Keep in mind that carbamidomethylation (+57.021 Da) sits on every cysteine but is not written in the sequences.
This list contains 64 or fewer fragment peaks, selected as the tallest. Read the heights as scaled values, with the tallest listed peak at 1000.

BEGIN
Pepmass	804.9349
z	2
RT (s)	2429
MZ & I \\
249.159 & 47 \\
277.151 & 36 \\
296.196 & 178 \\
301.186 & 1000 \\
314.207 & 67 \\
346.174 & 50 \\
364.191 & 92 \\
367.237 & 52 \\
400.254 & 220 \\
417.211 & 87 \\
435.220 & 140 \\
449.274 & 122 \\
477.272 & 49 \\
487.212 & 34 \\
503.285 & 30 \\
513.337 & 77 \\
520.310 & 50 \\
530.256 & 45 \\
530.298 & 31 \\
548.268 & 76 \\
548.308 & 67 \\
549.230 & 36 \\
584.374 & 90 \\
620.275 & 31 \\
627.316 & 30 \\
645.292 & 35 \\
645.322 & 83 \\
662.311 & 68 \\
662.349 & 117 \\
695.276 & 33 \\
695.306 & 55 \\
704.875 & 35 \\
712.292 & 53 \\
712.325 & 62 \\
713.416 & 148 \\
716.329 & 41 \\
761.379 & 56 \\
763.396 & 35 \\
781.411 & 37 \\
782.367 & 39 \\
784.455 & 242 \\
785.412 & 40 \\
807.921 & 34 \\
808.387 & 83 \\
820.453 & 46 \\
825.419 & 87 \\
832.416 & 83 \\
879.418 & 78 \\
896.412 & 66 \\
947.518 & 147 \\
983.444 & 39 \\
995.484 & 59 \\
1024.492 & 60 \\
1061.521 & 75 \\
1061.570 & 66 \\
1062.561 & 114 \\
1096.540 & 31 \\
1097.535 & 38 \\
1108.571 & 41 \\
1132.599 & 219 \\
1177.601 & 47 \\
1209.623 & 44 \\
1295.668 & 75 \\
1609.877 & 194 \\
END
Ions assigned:
301.186 y3 +PGK
400.254 y4 +V
513.337 y5 +L
584.374 y6 +A
713.416 y7 +E
784.455 y8 +A
947.518 y9 +Y
1061.570 y10 +N
1132.599 y11 +A
1295.668 y12 +Y
704.875 y13²⁺ +L
314.207 b3 +ISL
477.272 b4 +Y
548.308 b5 +A
662.349 b6 +N
825.419 b7 +Y
1096.540 b10 +AEA
1209.623 b11 +L
296.196 b3-H2O
530.298 b5-H2O
645.322 b6-NH3
808.387 b7-NH3
879.418 b8-NH3
449.274 a4
520.310 a5
367.237 LVPG internal
435.220 SLYA internal
1097.535 b10+i
Interpretation: ISLYANYAEALVPGK [very high, 99%]
Formula: C75H117N17O22
Calculated mass: 1607.8559 Da
Share of listed intensity explained: 64%
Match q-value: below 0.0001
Protein: TonB-dependent receptor (CCNA_03023, A0A0H3CAJ6)
Position in protein: 490-504
Precursor neutral mass: 1607.855 Da

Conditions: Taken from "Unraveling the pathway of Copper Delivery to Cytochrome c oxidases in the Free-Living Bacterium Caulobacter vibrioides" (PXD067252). organism=Caulobacter vibrioides NA1000. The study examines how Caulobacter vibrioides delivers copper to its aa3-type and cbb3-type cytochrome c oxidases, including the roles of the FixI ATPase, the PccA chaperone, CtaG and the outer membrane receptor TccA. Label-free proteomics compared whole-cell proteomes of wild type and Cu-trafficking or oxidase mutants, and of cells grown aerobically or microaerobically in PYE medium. Sample details: strain: NA1000; material: whole cells. Digestion enzyme: trypsin. Instrument for these spectra: timsTOF Pro.